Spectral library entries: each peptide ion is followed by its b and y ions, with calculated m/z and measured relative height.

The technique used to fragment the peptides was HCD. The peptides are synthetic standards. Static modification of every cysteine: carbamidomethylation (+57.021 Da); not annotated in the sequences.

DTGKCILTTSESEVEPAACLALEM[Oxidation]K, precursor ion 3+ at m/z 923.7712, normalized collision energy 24
147.11	3	y1
217.08	7	b2
294.15	7	y2
402.20	1	b4
423.19	11	y3
440.72	1	y7++
476.24	2	y8++
536.27	15	y4
560.28	56	y10++
562.23	2	b5
603.79	4	b11++
607.31	10	y5
624.80	8	y11++
647.30	7	b12++
674.34	1	y12++
675.31	12	b6
711.82	12	b13++
720.40	6	y6
738.86	3	y13++
761.36	8	b14++
782.37	1	y14++
788.40	22	b7
825.88	10	b15++
874.41	2	b16++
880.43	13	y7
889.44	13	b8
909.92	3	b17++
945.44	2	b18++
951.46	12	y8
990.49	9	b9
1022.50	6	y9
1077.52	3	b10
1117.52	3	b21++
1119.55	100	y10
1206.57	7	b11
1248.60	32	y11
1293.60	3	b12
1347.66	9	y12
1422.64	9	b13
1476.71	2	y13
1521.71	6	b14
1563.74	2	y14
1650.75	10	b15

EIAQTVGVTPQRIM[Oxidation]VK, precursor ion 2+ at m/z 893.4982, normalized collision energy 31
147.11	5	y1
243.13	21	b2
246.18	5	y2
314.17	12	b3
393.22	4	y3
442.23	16	b4
543.28	17	b5
642.35	4	b6
672.89	6	y12++
699.37	4	b7
736.92	11	y13++
772.43	28	y14++
887.51	61	y7
988.56	58	y8
1087.63	19	y9
1144.65	100	y10
1243.72	33	y11
1344.77	22	y12

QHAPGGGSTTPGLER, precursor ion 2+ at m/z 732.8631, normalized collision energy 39
175.12	40	y1
266.12	55	b2
337.16	37	b3
564.79	2	y12++
571.32	34	y5
672.37	8	y6
773.42	8	y7
860.45	3	y8
917.47	9	y9
974.49	11	y10
1031.51	29	y11
1128.56	100	y12
1199.60	28	y13

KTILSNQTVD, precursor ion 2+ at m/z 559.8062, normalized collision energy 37
134.04	41	y1
230.15	28	b2
233.11	72	y2
272.18	4	b5++
329.20	22	b6++
334.16	5	y3
343.23	46	b3
393.23	16	b7++
443.75	21	b8++
456.32	100	b4
543.35	37	b5
657.39	48	b6
785.45	62	b7
886.50	46	b8

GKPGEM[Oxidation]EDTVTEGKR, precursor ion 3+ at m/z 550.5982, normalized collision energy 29
175.12	3	y1
186.12	23	b2
295.67	6	y5++
345.20	2	y6++
360.24	6	y3
395.72	4	y7++
481.20	1	b9++
590.33	26	y5
655.80	1	y11++
684.31	6	y12++
689.39	4	y6
732.84	100	y13++
790.44	4	y7
860.35	2	b8
905.47	1	y8
961.39	5	b9
1060.46	2	b10

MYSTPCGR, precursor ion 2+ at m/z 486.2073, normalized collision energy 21
245.12	2	y4++
295.11	39	b2
382.14	6	b3
420.69	3	y7++
483.19	3	b4
489.22	37	y4
590.27	12	y5
677.30	100	y6
840.37	21	y7

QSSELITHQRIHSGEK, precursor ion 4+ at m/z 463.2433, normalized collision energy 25
147.11	15	y1
364.53	19	y9+++
398.21	41	y10+++
420.21	7	y4
435.91	74	y11+++
473.60	93	y12+++
477.76	15	y8++
516.61	44	y13+++
545.63	100	y14+++
546.29	78	y9++
557.27	11	y5
568.62	19	b15+++
574.64	37	y15+++
596.81	96	y10++
653.35	52	y11++
709.90	37	y12++
774.42	11	y13++